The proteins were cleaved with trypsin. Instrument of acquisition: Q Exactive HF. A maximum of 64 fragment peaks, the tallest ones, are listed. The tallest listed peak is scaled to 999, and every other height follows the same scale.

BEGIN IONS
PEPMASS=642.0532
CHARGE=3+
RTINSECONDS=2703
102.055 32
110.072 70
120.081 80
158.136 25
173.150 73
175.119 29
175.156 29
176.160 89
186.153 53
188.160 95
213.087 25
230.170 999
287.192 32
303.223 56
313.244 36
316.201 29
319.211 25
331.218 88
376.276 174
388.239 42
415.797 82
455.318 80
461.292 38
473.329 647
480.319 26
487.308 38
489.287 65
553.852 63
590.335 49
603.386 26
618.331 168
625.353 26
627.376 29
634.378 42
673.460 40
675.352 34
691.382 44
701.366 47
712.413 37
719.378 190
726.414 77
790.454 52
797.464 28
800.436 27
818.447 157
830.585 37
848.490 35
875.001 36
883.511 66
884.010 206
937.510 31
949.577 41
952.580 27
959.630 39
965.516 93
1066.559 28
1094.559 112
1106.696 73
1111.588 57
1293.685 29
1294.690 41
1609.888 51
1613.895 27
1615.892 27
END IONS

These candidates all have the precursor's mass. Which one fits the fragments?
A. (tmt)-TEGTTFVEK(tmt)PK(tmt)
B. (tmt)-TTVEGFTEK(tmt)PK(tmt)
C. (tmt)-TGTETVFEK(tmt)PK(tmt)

Choice C ((tmt)-TGTETVFEK(tmt)PK(tmt)). The b and y ions that match come to 14 for A, 11 for B and 19 for C.

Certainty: 99%
Matched peaks: 102.06 = immonium E | 120.08 = immonium F | 230.17 = cleaved tag | 303.22 = a1 | 331.22 = b1 | 376.28 = y1 | 388.24 = b2 | 415.80 = y3^2+ | 455.32 = y2-H2O | 461.29 = a3 | 473.33 = y2 | 480.32 = y4^2+ | 487.31 = internal EK(tmt) | 489.29 = b3 | 553.85 = y5^2+ | 590.34 = a4 | 603.39 = y6^2+ | 618.33 = b4 | 634.38 = internal FEK(tmt) | 691.38 = a5 | 701.37 = b5-H2O | 719.38 = b5 | 726.41 = b9^2+ | 790.45 = a6 | 797.46 = y10^2+ | 800.44 = b6-H2O | 818.45 = b6 | 830.59 = y3 | 959.63 = y4 | 965.52 = b7 | 1066.56 = a8 | 1094.56 = b8 | 1106.70 = y5